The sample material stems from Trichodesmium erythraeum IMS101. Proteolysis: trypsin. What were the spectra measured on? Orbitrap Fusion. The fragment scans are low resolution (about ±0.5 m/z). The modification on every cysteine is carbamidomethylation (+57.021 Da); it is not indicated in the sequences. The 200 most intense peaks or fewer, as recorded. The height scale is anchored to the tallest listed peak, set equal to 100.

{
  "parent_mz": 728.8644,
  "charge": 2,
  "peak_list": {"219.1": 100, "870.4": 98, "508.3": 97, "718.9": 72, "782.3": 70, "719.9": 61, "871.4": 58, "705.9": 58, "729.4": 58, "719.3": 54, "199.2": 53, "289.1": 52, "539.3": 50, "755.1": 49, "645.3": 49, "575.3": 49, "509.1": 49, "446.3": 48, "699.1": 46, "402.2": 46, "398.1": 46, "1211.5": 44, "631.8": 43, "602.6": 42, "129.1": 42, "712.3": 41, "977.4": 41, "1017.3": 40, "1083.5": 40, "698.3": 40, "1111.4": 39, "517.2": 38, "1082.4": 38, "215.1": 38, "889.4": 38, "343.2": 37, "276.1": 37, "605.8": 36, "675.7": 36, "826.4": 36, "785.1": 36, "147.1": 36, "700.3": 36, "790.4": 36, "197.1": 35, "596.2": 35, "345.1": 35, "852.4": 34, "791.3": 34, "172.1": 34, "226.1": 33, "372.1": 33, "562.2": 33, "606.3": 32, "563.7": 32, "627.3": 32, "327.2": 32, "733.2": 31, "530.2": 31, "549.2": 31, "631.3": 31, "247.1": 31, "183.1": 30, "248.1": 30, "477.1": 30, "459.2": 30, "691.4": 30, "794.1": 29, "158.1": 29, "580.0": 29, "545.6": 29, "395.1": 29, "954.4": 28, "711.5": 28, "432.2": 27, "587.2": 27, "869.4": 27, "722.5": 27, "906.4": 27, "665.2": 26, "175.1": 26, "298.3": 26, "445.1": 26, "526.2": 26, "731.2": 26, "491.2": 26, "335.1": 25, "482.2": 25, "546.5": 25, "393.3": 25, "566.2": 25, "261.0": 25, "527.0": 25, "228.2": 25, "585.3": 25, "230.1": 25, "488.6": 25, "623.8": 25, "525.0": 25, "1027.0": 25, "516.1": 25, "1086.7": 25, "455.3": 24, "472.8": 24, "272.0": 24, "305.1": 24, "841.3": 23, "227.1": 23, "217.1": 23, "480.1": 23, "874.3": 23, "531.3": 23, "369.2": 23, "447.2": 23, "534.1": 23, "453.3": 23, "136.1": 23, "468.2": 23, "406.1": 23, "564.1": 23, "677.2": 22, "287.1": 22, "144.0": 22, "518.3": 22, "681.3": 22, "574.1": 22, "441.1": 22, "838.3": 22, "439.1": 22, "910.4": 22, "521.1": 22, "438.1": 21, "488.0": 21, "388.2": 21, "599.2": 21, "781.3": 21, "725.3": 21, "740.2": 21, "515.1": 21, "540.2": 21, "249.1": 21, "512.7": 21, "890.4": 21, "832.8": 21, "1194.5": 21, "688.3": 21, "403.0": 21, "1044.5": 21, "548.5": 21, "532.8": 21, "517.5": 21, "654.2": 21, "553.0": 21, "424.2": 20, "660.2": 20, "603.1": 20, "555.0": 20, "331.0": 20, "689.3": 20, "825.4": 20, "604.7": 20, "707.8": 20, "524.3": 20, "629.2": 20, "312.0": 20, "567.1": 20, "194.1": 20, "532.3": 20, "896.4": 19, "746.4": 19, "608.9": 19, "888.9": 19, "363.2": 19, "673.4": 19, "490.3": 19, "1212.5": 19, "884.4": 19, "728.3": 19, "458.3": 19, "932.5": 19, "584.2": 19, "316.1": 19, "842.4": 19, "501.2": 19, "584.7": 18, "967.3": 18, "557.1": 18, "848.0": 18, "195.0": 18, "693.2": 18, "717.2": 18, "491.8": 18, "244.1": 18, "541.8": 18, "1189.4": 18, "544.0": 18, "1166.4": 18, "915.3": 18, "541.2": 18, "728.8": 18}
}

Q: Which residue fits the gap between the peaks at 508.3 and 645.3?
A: The observed gap, 137.0, agrees with the residue mass of histidine (H), 137.1.

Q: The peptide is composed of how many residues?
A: A total of 12 residues.

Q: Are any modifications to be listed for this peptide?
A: Yes, cyclisation to pyroglutamate on the N-terminus.

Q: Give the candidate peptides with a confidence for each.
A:
1. (-17.03)-QIFSQPQHPYTK, 99%

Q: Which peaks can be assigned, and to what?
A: y1-H2O (129.1), immonium Y (136.1), y1 (147.1), a2 (197.1), b3 (372.1), b4-H2O (441.1), b4 (459.2), y4 (508.3), b5 (587.2), y5 (645.3), y7 (870.4), y7 M+1 (871.4)

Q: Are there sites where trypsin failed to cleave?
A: No missed sites.